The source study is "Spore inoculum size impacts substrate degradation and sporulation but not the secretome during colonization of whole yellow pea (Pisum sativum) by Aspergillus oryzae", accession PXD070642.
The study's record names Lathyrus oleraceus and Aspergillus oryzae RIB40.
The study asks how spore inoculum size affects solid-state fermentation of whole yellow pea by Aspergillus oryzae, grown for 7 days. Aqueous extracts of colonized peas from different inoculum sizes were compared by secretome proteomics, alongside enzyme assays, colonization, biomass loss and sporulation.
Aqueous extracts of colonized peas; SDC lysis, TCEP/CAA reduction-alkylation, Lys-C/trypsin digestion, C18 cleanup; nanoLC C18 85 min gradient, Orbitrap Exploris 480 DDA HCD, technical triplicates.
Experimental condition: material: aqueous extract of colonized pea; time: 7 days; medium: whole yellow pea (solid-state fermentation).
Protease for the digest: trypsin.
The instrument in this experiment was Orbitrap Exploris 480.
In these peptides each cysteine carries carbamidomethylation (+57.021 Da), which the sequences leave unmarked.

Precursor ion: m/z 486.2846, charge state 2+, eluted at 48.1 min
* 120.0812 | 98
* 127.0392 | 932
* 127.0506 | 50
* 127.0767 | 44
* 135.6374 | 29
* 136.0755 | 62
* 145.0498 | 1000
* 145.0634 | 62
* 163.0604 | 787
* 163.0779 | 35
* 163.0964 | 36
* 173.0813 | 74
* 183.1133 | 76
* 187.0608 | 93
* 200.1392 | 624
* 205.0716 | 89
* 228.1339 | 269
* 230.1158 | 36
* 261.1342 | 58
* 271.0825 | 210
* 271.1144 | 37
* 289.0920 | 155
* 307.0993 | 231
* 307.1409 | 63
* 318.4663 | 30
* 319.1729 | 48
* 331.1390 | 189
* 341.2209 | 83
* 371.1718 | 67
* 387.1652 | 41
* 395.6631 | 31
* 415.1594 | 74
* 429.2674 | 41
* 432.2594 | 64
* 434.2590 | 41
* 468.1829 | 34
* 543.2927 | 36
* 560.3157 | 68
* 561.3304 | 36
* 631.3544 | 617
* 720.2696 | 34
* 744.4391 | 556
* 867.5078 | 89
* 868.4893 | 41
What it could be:
1. NLIAQLGSR (secure, 99%)
Modifications: none
Chemical formula: C41H74N14O13
Monoisotopic mass: 970.5560 Da
Precursor mass error: -1.4 ppm
Explained intensity: 33%
Cleavages seen: 6 of 8
From protein: tripeptidyl-peptidase II (AO090011000235, Q2U0Z5)
Residues: 371-379
Taxon: Aspergillus oryzae
Specificity: one end was not made by the enzyme
Identified fragments:
* 120.0812 | 98 unknown
* 127.0392 | 932 unknown
* 127.0506 | 50 unknown
* 127.0767 | 44 unknown
* 135.6374 | 29 unknown
* 136.0755 | 62 unknown
* 145.0498 | 1000 unknown
* 145.0634 | 62 unknown
* 163.0604 | 787 unknown
* 163.0779 | 35 unknown
* 163.0964 | 36 unknown
* 173.0813 | 74 unknown
* 183.1133 | 76 unknown
* 187.0608 | 93 unknown
* 200.1392 | 624 a2
* 205.0716 | 89 unknown
* 228.1339 | 269 b2
* 230.1158 | 36 unknown
* 261.1342 | 58 unknown
* 271.0825 | 210 unknown
* 271.1144 | 37 unknown
* 289.0920 | 155 unknown
* 307.0993 | 231 unknown
* 307.1409 | 63 unknown
* 318.4663 | 30 unknown
* 319.1729 | 48 y3
* 331.1390 | 189 unknown
* 341.2209 | 83 b3
* 371.1718 | 67 unknown
* 387.1652 | 41 unknown
* 395.6631 | 31 unknown
* 415.1594 | 74 unknown
* 429.2674 | 41 y8++
* 432.2594 | 64 y4
* 434.2590 | 41 unknown
* 468.1829 | 34 unknown
* 543.2927 | 36 y5-NH3
* 560.3157 | 68 y5
* 561.3304 | 36 unknown
* 631.3544 | 617 y6
* 720.2696 | 34 unknown
* 744.4391 | 556 y7
* 867.5078 | 89 unknown
* 868.4893 | 41 unknown